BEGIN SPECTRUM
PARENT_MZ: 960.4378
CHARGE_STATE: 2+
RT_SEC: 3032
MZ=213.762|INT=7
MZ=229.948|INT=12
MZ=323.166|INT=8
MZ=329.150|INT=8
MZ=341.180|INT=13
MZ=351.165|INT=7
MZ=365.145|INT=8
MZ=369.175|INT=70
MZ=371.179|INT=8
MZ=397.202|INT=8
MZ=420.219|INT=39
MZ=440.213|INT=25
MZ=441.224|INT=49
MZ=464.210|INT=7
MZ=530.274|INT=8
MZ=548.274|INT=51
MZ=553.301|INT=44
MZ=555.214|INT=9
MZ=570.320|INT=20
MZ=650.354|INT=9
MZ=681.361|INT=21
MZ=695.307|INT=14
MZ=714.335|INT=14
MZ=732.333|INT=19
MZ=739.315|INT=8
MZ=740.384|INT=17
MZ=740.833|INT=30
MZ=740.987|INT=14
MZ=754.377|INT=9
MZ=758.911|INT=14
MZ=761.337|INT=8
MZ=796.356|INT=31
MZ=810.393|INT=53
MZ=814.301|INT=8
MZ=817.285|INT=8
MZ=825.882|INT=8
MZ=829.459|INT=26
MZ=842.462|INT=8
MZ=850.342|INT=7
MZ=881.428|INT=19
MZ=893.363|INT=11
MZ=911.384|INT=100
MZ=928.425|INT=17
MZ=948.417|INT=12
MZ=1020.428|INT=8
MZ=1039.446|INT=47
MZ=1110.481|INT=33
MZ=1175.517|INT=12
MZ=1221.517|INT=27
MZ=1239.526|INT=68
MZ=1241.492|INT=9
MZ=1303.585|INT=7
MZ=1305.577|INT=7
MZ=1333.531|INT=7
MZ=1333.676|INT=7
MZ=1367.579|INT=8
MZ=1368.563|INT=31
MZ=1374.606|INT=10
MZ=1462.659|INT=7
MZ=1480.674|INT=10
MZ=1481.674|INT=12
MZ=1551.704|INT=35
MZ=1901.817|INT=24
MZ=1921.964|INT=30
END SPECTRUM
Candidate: (pyro)-QGTVALQEAQDTM(ox)QGTSR
Confidence in the match: 99%
Could also be: -
Molecular formula: C76H126N24O32S; Calculated monoisotopic mass: 1918.8691 Da; Error: -4.2 ppm; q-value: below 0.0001; Source protein: Laminin subunit beta-3 (LAMB3, Q13751); Species: Homo sapiens; Measured neutral mass: 1918.861 Da; Stretches of unproven order: Q1-T3, G15-R18
Fragment assignments: 911.384 y8 | 369.175 b4 | 1239.526 y11 | 810.393 b8 | 548.274 y5 | 1039.446 y9 | 553.301 b6 | 420.219 y4 | 1551.704 y14 | 1110.481 y10 | 796.356 y7 | 740.833 y13++ | 1221.517 y11-H2O | 440.213 b5 | 681.361 b7 | 881.428 b9 | 732.333 y13-NH3++ | 695.307 y6 | 341.180 a4 | 1175.517 y11-CH4SO | 1481.674 y13 M+1 | 893.363 y8-H2O | 1480.674 y13 | 825.882 y15++ | 1367.579 y12 | 530.274 y5-H2O | 351.165 b4-H2O | 1462.659 y13-H2O | 1303.585 y12-CH4SO

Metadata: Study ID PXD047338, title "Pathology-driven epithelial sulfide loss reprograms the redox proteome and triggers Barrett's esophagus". This one is from Homo sapiens. Experimental condition: material: esophageal biopsy. Digestion enzyme: trypsin. Tandem mass spectra were obtained on timsTOF Pro 2.